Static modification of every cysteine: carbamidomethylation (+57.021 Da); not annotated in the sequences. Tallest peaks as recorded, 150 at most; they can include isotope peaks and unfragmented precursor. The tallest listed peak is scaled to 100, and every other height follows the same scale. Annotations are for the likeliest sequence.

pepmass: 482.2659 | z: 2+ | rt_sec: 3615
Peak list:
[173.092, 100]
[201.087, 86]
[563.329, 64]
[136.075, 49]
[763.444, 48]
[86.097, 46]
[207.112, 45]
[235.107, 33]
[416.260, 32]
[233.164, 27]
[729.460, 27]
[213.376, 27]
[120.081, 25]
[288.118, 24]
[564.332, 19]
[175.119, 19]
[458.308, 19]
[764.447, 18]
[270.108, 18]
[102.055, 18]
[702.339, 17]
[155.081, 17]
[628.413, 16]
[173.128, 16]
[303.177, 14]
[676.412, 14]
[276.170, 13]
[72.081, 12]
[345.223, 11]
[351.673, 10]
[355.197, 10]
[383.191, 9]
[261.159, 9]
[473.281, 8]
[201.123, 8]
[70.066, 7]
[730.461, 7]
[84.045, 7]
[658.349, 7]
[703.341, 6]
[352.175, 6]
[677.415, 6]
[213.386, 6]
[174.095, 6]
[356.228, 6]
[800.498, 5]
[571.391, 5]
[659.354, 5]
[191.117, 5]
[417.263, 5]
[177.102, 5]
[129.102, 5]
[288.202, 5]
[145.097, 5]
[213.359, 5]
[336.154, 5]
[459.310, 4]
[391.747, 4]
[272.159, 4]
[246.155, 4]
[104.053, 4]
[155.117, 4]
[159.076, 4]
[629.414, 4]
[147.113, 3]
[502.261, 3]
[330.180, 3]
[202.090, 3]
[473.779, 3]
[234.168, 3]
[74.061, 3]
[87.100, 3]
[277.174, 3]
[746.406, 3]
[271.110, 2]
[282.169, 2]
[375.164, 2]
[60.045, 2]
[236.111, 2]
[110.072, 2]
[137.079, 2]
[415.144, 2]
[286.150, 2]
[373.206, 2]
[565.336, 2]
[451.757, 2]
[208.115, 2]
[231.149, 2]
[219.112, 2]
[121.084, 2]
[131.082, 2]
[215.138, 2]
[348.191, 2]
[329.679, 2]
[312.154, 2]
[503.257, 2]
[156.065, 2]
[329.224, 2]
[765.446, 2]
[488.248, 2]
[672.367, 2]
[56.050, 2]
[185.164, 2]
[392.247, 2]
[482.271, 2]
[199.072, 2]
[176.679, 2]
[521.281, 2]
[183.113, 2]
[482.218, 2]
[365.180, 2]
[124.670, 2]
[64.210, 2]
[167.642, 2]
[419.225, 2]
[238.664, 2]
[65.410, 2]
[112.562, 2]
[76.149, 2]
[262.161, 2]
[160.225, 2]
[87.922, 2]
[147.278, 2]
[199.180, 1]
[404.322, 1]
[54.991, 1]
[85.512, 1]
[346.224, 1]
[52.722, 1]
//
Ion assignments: 175.119 (y1 +R), 303.177 (y2 +Q), 416.260 (y3 +L), 563.329 (y4 +F), 282.169 (y4^2+), 676.412 (y5 +L), 763.444 (y6 +S), 201.087 (b2 +AE), 288.118 (b3 +S), 286.150 (y2-NH3), 270.108 (b3-H2O), 383.191 (b4-H2O), 173.092 (a2), 173.128 (internal-SL-CO), 183.113 (internal-SL-H2O), 201.123 (internal-SL), 233.164 (internal-LF-CO), 261.159 (internal-LF), 330.180 (internal-SLF-H2O), 348.191 (internal-SLF), 60.045 (imm. S), 84.045 (imm. E-H2O), 86.097 (imm. L/I), 102.055 (imm. E), 120.081 (imm. F), 87.100 (imm. L/I M+1), 121.084 (imm. F M+1), 174.095 (a2 M+1), 202.090 (b2 M+1), 234.168 (internal-LF-CO M+1), 262.161 (internal-LF M+1), 271.110 (b3-H2O M+1), 417.263 (y3 M+1), 564.332 (y4 M+1), 565.336 (y4 M+2), 677.415 (y5 M+1), 764.447 (y6 M+1), 765.446 (y6 M+2)
Best hit: AESLFLQR
Match probability: 0.99
Other candidates: n/a
PTMs: none; Chemical formula: C43H70N12O13; Intensity explained: 55%; Bonds covered: 6 of 7; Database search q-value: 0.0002; Protein match: Large subunit ribosomal protein L24e (CNAG_03283, J9VQI0); Observed mass: 962.517 Da; Order taken from the database: A1-E2

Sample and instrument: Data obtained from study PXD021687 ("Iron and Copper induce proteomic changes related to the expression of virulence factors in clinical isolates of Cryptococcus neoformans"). Sample source (organism): Cryptococcus neoformans VNI. Sample conditions: strain: clinical isolate 2807 (VNI); material: cytoplasmic protein extract of yeast cells; medium: minimal medium. enzyme=trypsin. Instrument for these spectra: Q Exactive HF.